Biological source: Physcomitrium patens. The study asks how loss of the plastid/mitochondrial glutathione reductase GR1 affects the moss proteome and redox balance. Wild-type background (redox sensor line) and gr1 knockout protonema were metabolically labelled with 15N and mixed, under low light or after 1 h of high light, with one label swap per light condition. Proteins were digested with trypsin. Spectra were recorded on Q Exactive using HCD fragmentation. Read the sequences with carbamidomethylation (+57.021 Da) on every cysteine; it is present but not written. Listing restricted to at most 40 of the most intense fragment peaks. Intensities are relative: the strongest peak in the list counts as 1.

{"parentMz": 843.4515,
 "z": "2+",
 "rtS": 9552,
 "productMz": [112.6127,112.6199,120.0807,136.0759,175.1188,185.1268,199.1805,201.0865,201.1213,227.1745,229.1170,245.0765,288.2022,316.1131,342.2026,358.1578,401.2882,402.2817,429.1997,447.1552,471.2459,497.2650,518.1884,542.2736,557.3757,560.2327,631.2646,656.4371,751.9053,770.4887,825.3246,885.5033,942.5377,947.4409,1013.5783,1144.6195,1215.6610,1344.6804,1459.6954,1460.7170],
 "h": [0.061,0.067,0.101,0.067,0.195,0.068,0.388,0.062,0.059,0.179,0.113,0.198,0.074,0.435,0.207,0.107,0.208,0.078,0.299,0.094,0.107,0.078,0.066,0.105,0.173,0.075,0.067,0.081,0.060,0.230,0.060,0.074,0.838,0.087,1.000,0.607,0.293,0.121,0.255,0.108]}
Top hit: LLDEAMAGDNVGVLLR - 99%
PTMs: none
Elemental formula: C72H124N20O24S
Calculated mass: 1684.8818 Da
Precursor error: +3.9 ppm
Share of listed intensity explained: 86%
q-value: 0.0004
Measured neutral mass: 1684.888 Da
Fragment assignments:
- y1, 175.1188
- a2, 199.1805
- internal-EA, 201.0865
- internal-LD-CO, 201.1213
- b2, 227.1745
- internal-LD, 229.1170
- internal-DE, 245.0765
- y2, 288.2022
- internal-DEA, 316.1131
- b3, 342.2026
- internal-LDE, 358.1578
- y3, 401.2882
- internal-LDEA, 429.1997
- internal-DEAM, 447.1552
- b4, 471.2459
- b5, 542.2736
- y5, 557.3757
- y6, 656.4371
- y7, 770.4887
- y8, 885.5033
- y9, 942.5377
- y10, 1013.5783
- y11, 1144.6195
- y12, 1215.6610
- y13, 1344.6804
- y14, 1459.6954